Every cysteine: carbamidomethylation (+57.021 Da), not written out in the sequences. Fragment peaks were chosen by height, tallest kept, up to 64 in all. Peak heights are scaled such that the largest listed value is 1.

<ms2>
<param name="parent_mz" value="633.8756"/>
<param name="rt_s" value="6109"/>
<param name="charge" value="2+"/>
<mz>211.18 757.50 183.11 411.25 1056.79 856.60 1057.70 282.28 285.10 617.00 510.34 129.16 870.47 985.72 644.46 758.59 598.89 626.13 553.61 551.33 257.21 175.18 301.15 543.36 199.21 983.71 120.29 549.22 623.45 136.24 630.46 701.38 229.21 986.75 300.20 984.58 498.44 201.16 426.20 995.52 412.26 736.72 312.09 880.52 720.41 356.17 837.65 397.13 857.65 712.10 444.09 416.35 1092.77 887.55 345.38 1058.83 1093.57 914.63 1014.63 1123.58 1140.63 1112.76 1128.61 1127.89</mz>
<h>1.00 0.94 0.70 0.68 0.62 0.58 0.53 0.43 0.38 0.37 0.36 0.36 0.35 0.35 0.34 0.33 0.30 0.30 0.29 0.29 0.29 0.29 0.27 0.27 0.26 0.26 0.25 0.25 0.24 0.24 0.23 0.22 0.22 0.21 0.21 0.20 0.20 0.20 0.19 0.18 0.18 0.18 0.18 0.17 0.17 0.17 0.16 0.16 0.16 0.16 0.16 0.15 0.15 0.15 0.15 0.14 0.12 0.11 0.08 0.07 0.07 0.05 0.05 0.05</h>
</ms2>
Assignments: 175.18 [y1] | 416.35 [y3] | 644.46 [y5] | 757.50 [y6] | 856.60 [y7] | 985.72 [y8] | 1056.79 [y9] | 1127.89 [y10] | 211.18 [b2] | 282.28 [b3] | 411.25 [b4] | 510.34 [b5] | 623.45 [b6] | 1092.77 [b10] | 720.41 [b7-H2O] | 183.11 [a2] | 412.26 [b4 iso1] | 758.59 [y6 iso1] | 857.65 [y7 iso1] | 986.75 [y8 iso1] | 1093.57 [b10 iso1]
Candidate: (+26.02)-LAAEVLDIIQR 0.90
PTMs: an acetaldehyde adduct on the N-terminus
Precursor mass error: +1.8 ppm
Matched intensity: 46%
Observed mass: 1265.737 Da
Order taken from the database: D7-I8, I9-Q10

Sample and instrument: The biological source of the sample is Arabidopsis thaliana. Conditions of this sample: material: seedlings; time: 10 days old. Peptides were generated by digestion with trypsin. Source instrument: Orbitrap Fusion. MS2 resolution: low (0.5 m/z tolerance).